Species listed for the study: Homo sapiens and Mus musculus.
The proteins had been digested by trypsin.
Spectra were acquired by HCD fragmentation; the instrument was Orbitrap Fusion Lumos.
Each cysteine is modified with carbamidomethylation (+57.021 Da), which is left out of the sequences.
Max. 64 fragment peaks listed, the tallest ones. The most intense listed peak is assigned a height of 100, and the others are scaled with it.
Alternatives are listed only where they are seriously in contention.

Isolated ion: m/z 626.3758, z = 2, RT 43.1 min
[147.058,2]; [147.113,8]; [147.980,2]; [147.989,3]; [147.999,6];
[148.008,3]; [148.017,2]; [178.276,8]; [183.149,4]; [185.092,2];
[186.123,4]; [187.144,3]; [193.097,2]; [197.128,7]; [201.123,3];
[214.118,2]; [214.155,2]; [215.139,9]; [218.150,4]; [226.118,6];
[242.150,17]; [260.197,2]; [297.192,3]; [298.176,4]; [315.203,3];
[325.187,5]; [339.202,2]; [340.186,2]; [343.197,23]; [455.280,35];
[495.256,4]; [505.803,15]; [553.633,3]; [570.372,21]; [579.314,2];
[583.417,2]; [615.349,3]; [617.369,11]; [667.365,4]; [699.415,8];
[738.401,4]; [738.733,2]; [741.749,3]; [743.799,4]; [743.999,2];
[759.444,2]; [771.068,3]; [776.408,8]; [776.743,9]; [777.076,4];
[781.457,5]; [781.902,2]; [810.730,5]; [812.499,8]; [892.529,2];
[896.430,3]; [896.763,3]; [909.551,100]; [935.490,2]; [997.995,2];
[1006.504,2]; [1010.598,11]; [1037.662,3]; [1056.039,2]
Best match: GALTPLEPRLGK, probability 0.99
Modifications: none
Formula: C56H98N16O16
Bond coverage: 6 of 11
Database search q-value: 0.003
Measured neutral mass: 1250.737 Da
Order not fixed by the main ion series: G1-L3, P8-G11
Peak assignments: 147.11 [y1+], 570.37 [y5+], 699.42 [y6+], 812.50 [y7+], 909.55 [y8+], 455.28 [y8++], 1010.60 [y9+], 505.80 [y9++], 242.15 [b3+], 343.20 [b4+], 186.12 [y2-H2O+], 892.53 [y8-NH3+], 325.19 [b4-H2O+], 214.16 [a3+], 315.20 [a4+], 617.37 [parent-H2O++], 187.14 [internal-LT-CO], 197.13 [internal-LT-H2O], 215.14 [internal-LT], 340.19 [internal-PLE]